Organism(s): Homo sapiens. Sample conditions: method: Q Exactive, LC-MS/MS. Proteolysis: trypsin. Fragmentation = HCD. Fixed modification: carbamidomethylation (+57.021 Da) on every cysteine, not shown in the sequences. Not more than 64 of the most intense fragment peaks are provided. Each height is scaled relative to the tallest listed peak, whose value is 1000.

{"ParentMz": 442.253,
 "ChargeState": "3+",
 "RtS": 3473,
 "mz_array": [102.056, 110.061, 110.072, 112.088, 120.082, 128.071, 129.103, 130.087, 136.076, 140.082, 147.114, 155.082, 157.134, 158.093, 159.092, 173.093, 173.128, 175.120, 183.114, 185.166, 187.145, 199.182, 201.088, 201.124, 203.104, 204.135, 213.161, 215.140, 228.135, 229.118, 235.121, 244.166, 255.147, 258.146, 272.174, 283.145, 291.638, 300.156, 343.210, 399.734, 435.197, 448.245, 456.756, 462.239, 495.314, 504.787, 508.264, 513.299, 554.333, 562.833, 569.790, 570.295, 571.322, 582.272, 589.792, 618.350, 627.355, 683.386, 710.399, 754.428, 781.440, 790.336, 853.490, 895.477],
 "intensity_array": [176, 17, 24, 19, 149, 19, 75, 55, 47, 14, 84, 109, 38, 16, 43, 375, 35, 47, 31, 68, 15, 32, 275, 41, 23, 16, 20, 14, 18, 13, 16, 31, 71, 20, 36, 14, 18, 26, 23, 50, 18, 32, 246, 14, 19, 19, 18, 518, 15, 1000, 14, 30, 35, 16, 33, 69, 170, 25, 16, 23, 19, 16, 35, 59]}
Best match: AEVINAREVAPR 0.99
Formula: C56H97N19O18
Precursor neutral mass: 1323.737 Da
Order not shown by the fragments: A6-R7, E8-V9
Ion assignments: y1 (175.120); y2 (272.174); y3 (343.210); y5 (571.322); y7^2 (399.734); y8^2 (456.756); y9^2 (513.299); y10^2 (562.833); y11^2 (627.355); b2 (201.088); b3 (300.156); b7 (754.428); y1-NH3 (158.093); y2-NH3 (255.147); y6-NH3 (710.399); y7-NH3 (781.440); y8-NH3 (895.477); y8-NH3^2 (448.245); y9-NH3^2 (504.787); y11-H2O^2 (618.350); a2 (173.093); int. VI-CO (185.166); int. EV-CO (201.124); int. VI (213.161); int. IN (228.135); int. EV (229.118); imm. E (102.056); imm. R-NH3 (112.088)